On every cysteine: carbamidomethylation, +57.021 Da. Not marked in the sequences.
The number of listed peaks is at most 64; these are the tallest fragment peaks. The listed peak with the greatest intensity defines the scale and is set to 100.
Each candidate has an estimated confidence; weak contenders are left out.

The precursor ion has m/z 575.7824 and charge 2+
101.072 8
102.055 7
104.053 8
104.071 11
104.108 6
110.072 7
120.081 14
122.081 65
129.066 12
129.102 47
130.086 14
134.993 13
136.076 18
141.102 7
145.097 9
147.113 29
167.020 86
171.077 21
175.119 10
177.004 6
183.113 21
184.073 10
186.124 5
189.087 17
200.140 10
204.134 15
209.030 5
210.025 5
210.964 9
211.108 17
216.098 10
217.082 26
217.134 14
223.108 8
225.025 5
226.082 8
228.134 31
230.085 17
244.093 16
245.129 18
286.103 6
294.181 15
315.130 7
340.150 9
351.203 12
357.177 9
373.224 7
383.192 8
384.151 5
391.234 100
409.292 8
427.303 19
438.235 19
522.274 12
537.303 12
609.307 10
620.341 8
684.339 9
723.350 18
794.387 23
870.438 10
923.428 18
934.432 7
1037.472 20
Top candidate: INEANSMPFK [99%]
Formula: C50H79N13O16S | Calculated monoisotopic mass: 1149.5488 Da | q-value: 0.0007 | Precursor neutral mass: 1149.550 Da | Order taken from the database: none
Fragment matches: immonium E = 102.055; immonium M = 104.053; immonium F = 120.081; y1-H2O = 129.102; y1-NH3 = 130.086; y1 = 147.113; a2 = 200.140; b2-NH3 = 211.108; b2 = 228.134; y2 = 294.181; internal NEA = 315.130; b3-NH3 = 340.150; b3 = 357.177; y3-H2O = 373.224; y3 = 391.234; y4 = 522.274; y5 = 609.307; y6 = 723.350; y7 = 794.387; y8 = 923.428; y9 = 1037.472

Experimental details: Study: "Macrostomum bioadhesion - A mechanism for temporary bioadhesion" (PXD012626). This sample is of Macrostomum lignano origin. Experimental condition: strain: DV1. The digestion used trypsin. Recorded with HCD fragmentation (instrument: Q Exactive).